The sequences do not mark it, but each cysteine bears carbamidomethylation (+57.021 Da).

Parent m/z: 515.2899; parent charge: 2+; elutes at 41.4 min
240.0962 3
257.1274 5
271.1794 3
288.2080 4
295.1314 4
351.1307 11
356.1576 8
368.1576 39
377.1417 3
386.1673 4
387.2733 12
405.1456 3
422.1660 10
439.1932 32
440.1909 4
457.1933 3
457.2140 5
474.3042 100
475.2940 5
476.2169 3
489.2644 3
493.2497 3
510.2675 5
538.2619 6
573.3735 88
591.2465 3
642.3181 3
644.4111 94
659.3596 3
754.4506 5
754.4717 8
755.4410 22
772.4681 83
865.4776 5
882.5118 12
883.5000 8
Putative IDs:
1) EQQAVSVLR | 0.99
Monoisotopic mass: 1028.5615 Da | Intensity explained: 85% | Cleavages seen: 6 of 8 | Precursor neutral mass: 1028.565 Da
Ions assigned:
474.3042 → y4
644.4111 → y6
573.3735 → y5
772.4681 → y7
368.1576 → b3-H2O
439.1932 → b4-H2O
755.4410 → y7-NH3
882.5118 → y8-H2O
387.2733 → y3
883.5000 → y8-NH3
538.2619 → b5-H2O
257.1274 → QQ internal
754.4506 → y7-H2O
288.2080 → y2
386.1673 → b3
271.1794 → y2-NH3
240.0962 → b2-H2O

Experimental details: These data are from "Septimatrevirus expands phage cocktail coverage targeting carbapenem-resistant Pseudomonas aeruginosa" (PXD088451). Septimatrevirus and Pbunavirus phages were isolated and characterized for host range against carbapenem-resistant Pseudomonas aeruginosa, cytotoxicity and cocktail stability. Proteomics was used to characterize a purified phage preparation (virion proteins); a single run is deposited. Proteins were proteolysed with trypsin. The data come from timsTOF HT.